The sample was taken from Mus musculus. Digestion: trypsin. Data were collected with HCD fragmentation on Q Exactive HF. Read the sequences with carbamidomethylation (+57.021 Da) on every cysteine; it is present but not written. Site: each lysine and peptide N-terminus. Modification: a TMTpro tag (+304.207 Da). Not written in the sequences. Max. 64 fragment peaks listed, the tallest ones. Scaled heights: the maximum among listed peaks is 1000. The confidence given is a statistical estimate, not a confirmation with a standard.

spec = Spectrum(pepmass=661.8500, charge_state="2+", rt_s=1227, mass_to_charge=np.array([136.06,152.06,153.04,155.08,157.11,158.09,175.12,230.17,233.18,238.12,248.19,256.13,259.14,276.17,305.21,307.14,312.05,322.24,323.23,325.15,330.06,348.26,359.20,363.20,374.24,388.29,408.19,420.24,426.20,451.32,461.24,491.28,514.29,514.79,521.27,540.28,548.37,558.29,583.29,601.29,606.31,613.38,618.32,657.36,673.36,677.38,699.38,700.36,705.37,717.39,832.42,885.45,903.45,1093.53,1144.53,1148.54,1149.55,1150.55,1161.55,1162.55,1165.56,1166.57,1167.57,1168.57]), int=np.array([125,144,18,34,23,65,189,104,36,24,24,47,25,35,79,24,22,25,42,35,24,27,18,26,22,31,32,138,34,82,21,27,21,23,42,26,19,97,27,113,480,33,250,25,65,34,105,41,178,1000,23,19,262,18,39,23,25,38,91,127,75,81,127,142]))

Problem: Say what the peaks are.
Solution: y1 +R (175.12); y2 +T (276.17); y3 +S (363.20); y5 +GT (521.27); y6 +P (618.32); y7 +V (717.39); y8 +D (832.42); y9 +A (903.45); b1 +D (420.24); b2 +A (491.28); b3 +D (606.31); b4 +V (705.37); y1-H2O (157.11); y1-NH3 (158.09); y2-NH3 (259.14); y6-NH3 (601.29); y7-H2O (699.38); y7-NH3 (700.36); y9-H2O (885.45); a4 (677.38); PG internal (155.08); PGT-H2O internal (238.12); PGT internal (256.13); whole tag (305.21)

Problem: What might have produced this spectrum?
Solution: DADVPGTSTR (confidence 99%)

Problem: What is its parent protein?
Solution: PH-interacting protein (Phip, Q8VDD9), residues 1289 to 1298.

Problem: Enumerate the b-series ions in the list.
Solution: b1, b2, b3 and b4.